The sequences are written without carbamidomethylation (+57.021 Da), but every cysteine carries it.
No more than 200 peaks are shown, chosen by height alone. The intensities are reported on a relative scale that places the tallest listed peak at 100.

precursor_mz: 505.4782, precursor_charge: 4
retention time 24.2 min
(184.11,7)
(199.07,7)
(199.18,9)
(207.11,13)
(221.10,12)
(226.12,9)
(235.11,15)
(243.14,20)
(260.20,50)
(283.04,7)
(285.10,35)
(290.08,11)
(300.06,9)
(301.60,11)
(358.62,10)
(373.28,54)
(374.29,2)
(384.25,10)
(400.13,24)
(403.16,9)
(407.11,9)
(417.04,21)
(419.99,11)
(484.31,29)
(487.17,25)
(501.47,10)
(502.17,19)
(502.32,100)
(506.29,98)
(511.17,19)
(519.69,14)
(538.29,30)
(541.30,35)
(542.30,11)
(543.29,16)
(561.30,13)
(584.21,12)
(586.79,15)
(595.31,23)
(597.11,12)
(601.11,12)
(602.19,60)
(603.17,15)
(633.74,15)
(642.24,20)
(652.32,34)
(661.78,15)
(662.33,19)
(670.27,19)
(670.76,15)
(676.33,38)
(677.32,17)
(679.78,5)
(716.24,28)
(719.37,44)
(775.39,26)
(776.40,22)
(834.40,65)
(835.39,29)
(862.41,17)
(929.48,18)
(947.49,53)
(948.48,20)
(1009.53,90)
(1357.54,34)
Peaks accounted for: 260.20 is y2 +IK; 373.28 is y3 +L; 502.32 is y4 +E; 719.37 is y6 +GC; 834.40 is y7 +D; 947.49 is y8 +L; 538.29 is y9 2+ +K; 595.31 is y10 2+ +N; 285.10 is b2 +M(+15.99)H; 400.13 is b3 +D; 602.19 is b5 +SD; 301.60 is b5 2+; 716.24 is b6 +N; 358.62 is b6 2+; 1357.54 is b12; 484.31 is y4-H2O; 929.48 is y8-H2O; 221.10 is b2-CH4SO; 642.24 is b11-NH3 2+; 670.27 is b12-H2O 2+; 670.76 is b12-NH3 2+; 374.29 is y3 M+1
Proposed peptide: M(+15.99)HDSDNNNKLDGCELIK
Assignment confidence: very strong, 99%
Elemental formula: C80H131N25O32S2; Monoisotopic mass: 2017.8833 Da; Share of listed intensity explained: 47%; Backbone bonds with an ion: 13 of 16; Precursor neutral mass: 2017.884 Da

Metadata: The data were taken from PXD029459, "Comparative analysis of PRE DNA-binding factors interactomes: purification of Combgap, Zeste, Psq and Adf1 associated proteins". This sample is of Drosophila melanogaster origin. Enzyme used for proteolysis: trypsin. Note that the instrument was Orbitrap Fusion Lumos.